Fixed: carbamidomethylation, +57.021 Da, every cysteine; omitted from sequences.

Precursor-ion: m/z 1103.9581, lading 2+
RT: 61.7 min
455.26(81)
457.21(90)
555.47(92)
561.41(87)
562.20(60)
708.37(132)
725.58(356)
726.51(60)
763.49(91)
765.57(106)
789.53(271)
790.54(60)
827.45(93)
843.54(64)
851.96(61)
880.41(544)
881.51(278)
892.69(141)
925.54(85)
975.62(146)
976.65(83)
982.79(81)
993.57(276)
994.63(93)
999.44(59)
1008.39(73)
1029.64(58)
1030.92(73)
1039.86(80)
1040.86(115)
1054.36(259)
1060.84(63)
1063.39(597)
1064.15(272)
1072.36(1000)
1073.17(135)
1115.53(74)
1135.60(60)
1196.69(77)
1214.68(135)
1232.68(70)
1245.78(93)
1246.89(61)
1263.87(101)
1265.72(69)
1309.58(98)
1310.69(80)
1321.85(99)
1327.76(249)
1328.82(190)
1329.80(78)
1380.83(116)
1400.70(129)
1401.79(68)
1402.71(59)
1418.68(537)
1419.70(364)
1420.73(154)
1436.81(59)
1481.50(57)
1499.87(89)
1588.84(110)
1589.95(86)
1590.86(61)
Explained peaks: {"y7": 789.53, "y11": 1214.68, "y12 +L": 1327.76, "y14 +GD": 1499.87, "y16^2 +HF": 892.69, "b4": 561.41, "b5 +F": 708.37, "b6 +G": 765.57, "b7 +D": 880.41, "b8 +L": 993.57, "b11 +SNA": 1265.72, "b12 +D[Cation:Ca]": 1418.68, "b14 +AV": 1588.84, "b17^2 +M[Oxidation]NN": 982.79, "y10-H2O^2": 555.47, "y11-H2O": 1196.69, "b8-H2O": 975.62, "b12-H2O": 1400.70, "y8-NH3 or b16^2": 925.54, "y7+i": 790.54, "b7+i": 881.51, "b8-H2O+i": 976.65, "b8+i": 994.63, "y12+i": 1328.82, "b12+i": 1419.70, "b14+i": 1589.95}
Matches:
  FFEHFGDLSNADAVM[Oxidation]NNPK, carrying a calcium ion in place of two protons (+37.947 Da) at an undetermined site (0.90)
Precursor neutral mass: 2205.902 Da

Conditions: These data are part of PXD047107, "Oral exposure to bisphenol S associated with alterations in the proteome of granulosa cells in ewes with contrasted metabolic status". This one is from Ovis aries. The sample: strain: Ile-de-France; material: granulosa cells from preovulatory follicles; fraction: gel band 3. The digest was prepared with trypsin. Mass spectrometer used: LTQ Orbitrap Velos. Fragment masses are of low resolution, good to about 0.5 m/z.